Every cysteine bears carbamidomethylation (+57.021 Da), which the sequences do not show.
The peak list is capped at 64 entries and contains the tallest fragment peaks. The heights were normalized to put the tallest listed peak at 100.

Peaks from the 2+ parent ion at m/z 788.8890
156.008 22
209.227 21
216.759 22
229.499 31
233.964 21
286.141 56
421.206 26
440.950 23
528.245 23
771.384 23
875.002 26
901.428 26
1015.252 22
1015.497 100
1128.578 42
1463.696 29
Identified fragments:
* 1015.497 = y8
* 1128.578 = y9
* 1463.696 = y12
* 286.141 = b3
ID: IGDYLNISFEYSR - 90%
Monoisotopic mass: 1575.7569 Da; Backbone bonds with an ion: 4 of 12; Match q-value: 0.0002; Observed mass: 1575.763 Da; Residues the ladder does not order: G2-D3, N6-R13

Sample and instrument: The sample: organism: Plasmodium falciparum; strain: NF54; extract: streptavidin pull-down of biotinylated proteins; method: nanoLC-MS/MS Orbitrap Exploris 480 DDA positive mode. The sample was digested using trypsin. For these spectra the fragmentation method was HCD.